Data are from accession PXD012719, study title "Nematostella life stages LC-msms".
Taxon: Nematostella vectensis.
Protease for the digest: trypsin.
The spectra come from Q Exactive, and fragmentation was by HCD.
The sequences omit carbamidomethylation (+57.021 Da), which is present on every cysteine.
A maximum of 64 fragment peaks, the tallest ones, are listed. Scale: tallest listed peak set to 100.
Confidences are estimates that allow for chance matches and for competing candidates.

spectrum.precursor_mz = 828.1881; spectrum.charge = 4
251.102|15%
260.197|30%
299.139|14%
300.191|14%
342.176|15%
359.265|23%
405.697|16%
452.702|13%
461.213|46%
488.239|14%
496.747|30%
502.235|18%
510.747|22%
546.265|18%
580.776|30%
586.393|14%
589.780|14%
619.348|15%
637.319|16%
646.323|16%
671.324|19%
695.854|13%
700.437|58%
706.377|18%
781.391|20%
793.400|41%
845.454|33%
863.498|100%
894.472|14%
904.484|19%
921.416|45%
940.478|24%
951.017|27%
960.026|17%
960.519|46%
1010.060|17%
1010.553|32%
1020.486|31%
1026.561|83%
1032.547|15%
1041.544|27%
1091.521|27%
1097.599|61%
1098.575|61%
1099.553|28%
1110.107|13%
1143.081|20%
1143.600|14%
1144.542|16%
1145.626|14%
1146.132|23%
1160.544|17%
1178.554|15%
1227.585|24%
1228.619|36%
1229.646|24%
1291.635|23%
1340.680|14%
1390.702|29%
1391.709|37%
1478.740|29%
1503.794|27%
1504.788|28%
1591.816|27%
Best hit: SYGQRSNQVASLVISKLSYMAYYNNLVLK
Certainty: 99%
Mods: none
Cleavages seen: 19 of 28
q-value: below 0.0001
Species: Nematostella vectensis
Residues the ladder does not order: S1-Y2, G3-Q8, S15-K16, N25-L26, L28-K29
Fragment annotation:
- y7, 863.498
- y8, 1026.561
- y9, 1097.599
- y6, 700.437
- b8++, 461.213
- y16++, 960.519
- b8, 921.416
- y11, 1391.709
- y17++ isotope, 1010.553
- b9, 1020.486
- b11-H2O++, 580.776
- y2, 260.197
- b13, 1390.702
- y12, 1478.740
- b14 isotope, 1504.788
- y13, 1591.816
- b14, 1503.794
- b10, 1091.521
- b18-H2O++, 951.017
- b19++, 1041.544
- y20++ isotope, 1146.132
- y3, 359.265
- b12, 1291.635
- b9++, 510.747
- b9-NH3++, 502.235
- b10++, 546.265
- b18++, 960.026
- y17++, 1010.060
- b11-H2O, 1160.544
- b12++, 646.323
- b12-H2O++, 637.319
- b19-H2O++, 1032.547
- internal NQV, 342.176
- b2, 251.102
- b11, 1178.554
- y5, 586.393
- b11++, 589.780
- y20++, 1145.626
- internal SLV, 300.191
- b8-NH3++, 452.702
- b13++, 695.854
- y19++, 1110.107